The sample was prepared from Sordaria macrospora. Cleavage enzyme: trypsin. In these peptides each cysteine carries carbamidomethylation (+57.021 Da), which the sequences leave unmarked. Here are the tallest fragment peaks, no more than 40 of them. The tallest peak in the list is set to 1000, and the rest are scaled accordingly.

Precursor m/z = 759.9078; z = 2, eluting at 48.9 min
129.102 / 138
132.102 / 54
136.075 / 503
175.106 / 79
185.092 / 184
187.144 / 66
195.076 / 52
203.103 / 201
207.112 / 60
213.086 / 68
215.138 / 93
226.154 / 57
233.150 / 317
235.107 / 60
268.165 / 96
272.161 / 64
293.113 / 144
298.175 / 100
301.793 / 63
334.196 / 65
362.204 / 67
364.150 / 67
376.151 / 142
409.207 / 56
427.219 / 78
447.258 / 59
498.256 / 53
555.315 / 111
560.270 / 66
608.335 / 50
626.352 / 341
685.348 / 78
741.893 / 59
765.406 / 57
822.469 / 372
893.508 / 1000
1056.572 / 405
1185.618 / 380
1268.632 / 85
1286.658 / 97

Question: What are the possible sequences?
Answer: KPETVAPVAYETTI [very high]

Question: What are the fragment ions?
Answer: {"y1": 132.102, "immonium Y": 136.075, "int(TT-CO)": 175.106, "int(TT-H2O)": 185.092, "int(TT)": 203.103, "int(AY-CO)": 207.112, "y2-H2O": 215.138, "b2": 226.154, "y2": 233.150, "int(AY)": 235.107, "int(VAP)": 268.165, "int(TVA)": 272.161, "int(YE)": 293.113, "y3": 334.196, "b7(2+)": 362.204, "int(AYE)": 364.150, "int(PETV)": 427.219, "b9(2+)": 447.258, "int(PETVA)": 498.256, "b5": 555.315, "int(PVAYE)": 560.270, "b6-H2O": 608.335, "b6": 626.352, "b13-H2O(2+)": 685.348, "b8": 822.469, "b9": 893.508, "b10": 1056.572, "b11": 1185.618, "b12": 1286.658}

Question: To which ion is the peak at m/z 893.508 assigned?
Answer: m/z 893.508 represents b9, namely the first 9 residues (KPETVAPVA), charge 1+.

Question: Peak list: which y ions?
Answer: y1, y2 and y3.

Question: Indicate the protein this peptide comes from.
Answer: Uncharacterized protein (SMACR_05393, A0A8S8ZQY0), residues 147 to 160.

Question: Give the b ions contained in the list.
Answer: b2, b5, b6, b7, b8, b9, b10, b11 and b12.